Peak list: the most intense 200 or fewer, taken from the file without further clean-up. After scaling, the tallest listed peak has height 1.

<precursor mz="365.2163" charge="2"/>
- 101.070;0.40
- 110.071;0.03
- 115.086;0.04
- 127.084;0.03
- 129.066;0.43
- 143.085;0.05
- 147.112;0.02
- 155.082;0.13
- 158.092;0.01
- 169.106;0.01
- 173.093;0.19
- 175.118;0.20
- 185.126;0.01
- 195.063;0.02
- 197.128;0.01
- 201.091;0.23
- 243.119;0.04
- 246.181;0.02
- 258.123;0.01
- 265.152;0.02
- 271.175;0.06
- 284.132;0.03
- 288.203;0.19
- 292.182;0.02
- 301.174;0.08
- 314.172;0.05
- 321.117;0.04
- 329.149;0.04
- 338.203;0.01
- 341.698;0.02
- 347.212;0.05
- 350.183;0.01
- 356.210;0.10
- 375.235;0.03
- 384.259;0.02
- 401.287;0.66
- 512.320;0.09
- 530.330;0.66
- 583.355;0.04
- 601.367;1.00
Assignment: GAAEIIR
Probability correct: 0.99
PTMs: none | Monoisotopic mass: 728.4181 Da | Error: -0.1 ppm | Matched intensity: 78% | Cleavages seen: 5 of 6 | Neutral mass: 728.418 Da | Residues the ladder does not order: G1-A2
Explained peaks: 601.367: y5 | 401.287: y3 | 530.330: y4 | 129.066: b2 | 101.070: a2 | 175.118: y1 | 288.203: y2 | 356.210: p-H2O(2+) | 512.320: y4-H2O | 271.175: y2-NH3 | 314.172: int(AEI) | 329.149: b4 | 583.355: y5-H2O | 384.259: y3-NH3 | 292.182: y5-H2O(2+) | 158.092: y1-NH3

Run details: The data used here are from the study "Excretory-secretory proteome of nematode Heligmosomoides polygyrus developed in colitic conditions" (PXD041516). Organism of origin: Heligmosomoides polygyrus bakeri. The sample: material: excretory-secretory products; time: L4 stage (6 days post infection). The sample was digested using trypsin. What were the spectra measured on? LTQ Orbitrap Elite.